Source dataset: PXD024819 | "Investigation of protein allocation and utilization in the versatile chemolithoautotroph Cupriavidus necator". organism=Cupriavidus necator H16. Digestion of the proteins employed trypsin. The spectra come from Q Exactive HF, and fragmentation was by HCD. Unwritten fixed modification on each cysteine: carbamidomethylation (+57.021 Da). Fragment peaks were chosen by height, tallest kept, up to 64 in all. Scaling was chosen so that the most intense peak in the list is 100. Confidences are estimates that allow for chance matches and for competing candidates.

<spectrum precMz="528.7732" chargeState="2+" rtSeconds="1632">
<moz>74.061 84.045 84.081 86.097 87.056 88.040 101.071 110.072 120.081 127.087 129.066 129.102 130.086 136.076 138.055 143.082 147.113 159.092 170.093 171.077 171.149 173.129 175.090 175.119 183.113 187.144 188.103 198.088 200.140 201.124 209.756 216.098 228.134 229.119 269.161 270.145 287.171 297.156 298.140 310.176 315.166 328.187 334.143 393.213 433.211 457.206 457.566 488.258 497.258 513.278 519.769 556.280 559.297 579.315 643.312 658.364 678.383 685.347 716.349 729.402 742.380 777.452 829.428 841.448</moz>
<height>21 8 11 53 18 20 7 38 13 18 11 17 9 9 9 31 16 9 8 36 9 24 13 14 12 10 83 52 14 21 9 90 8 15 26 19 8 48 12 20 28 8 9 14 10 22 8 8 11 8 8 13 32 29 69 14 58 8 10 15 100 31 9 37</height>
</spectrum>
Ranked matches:
1) NTVVSVM(+15.99)YK, probability 99%
PTMs: oxidation on M7
Theoretical neutral mass: 1055.5321 Da
Mass error: -0.3 ppm
Backbone bonds with an ion: 7 of 8
Measured neutral mass: 1055.532 Da
Matched peaks: imm T at 74.061, imm K-17 at 84.081, a_1 at 87.056, y_1-18 at 129.102, y_1-17 at 130.086, imm Y at 136.076, y_1 at 147.113, int. TV-28 at 173.129, int. TV-18 at 183.113, a_2 at 188.103, b_2-18 at 198.088, int. TV at 201.124, b_2 at 216.098, a_3 at 287.171, b_3-18 at 297.156, b_3-17 at 298.140, y_2 at 310.176, b_3 at 315.166, int. SVM(+15.99) at 334.143, y_3-64 at 393.213, int. VSVM(+15.99) at 433.211, y_3 at 457.206, p-18^2+ at 519.769, y_4 at 556.280, y_5-64 at 579.315, y_5 at 643.312, y_6-64 at 678.383, y_6 at 742.380, y_7-64 at 777.452, y_7 at 841.448